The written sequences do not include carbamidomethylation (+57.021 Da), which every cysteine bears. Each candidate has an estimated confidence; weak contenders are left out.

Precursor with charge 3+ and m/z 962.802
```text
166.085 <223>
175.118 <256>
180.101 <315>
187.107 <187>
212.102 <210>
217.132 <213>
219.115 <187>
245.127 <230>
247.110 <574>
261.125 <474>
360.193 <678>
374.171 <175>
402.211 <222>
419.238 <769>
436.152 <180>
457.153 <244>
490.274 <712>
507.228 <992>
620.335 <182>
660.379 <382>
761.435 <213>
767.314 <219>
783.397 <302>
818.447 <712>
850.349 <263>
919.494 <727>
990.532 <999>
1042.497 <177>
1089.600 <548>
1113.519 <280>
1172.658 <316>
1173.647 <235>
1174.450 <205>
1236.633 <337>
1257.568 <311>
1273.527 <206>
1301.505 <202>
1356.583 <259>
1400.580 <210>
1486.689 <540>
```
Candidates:
  VM(+15.99)LMPEDDPNMTYIMVATGTGIAPFR (80%)
  VMLMPEDDPNMTYIM(+15.99)VATGTGIAPFR (10%)
Localization is not certain.
Observed mass: 2885.384 Da
Labelled peaks (best match): y1 = 175.118; internal PN = 212.102; internal PF-CO = 217.132; a2 = 219.115; internal PF = 245.127; b2 = 247.110; internal M(+15.99)L = 261.125; b3 = 360.193; y3-NH3 = 402.211; y3 = 419.238; internal PEDD = 457.153; y4 = 490.274; y6 = 660.379; y8 = 818.447; y9 = 919.494; y10 = 990.532; y11 = 1089.600

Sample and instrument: Digestion was done with trypsin. Spectra were acquired on Q Exactive.